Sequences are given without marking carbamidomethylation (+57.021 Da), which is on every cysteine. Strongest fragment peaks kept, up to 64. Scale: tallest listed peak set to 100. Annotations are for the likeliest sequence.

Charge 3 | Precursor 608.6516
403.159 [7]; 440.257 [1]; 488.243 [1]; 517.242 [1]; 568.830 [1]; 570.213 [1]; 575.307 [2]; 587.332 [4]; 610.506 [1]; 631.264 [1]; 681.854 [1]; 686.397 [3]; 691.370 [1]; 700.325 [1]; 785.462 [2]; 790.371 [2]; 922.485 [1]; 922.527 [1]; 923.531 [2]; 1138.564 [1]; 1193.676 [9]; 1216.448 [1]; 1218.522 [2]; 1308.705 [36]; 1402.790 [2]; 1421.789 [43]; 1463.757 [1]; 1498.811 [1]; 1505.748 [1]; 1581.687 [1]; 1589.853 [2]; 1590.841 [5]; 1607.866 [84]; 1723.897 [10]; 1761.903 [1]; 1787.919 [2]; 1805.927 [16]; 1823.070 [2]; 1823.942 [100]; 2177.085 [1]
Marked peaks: 440.257 y4+, 587.332 y5+ +F, 686.397 y6+ +V, 785.462 y7+ +V, 922.527 y8+ +H, 568.830 y9++ +K(+86.04), 1193.676 y10+ +G, 1308.705 y11+ +D, 1421.789 y12+ +L, 1607.866 y13+ +W, 403.159 b3+ +TDW, 631.264 b5+ +LD, 1138.564 b9+, 1589.853 y13-H2O+, 1590.841 y13-NH3+, 1823.942 precursor+
Call: TDWLDGK(+86.04)HVVFGHVK [probable]
Mods: hydroxyisobutyrylation on K7
Precursor mass error: -2.0 ppm
Explained intensity: 85%
Backbone bonds with an ion: 10 of 14
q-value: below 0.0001
From protein: Peptidyl-prolyl cis-trans isomerase F, mitochondrial (Ppif, Q99KR7)
Protein positions: 160-174
Protein's organism: Mus musculus
Order taken from the database: T1-D2, G12-K15

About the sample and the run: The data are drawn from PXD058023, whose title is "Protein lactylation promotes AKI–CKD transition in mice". The specimen is from Mus musculus. Sample details: material: kidney. Proteins were digested with trypsin. The instrument in this experiment was timsTOF Pro. Where isotope peaks gave a fragment's charge, it was converted to its singly charged m/z.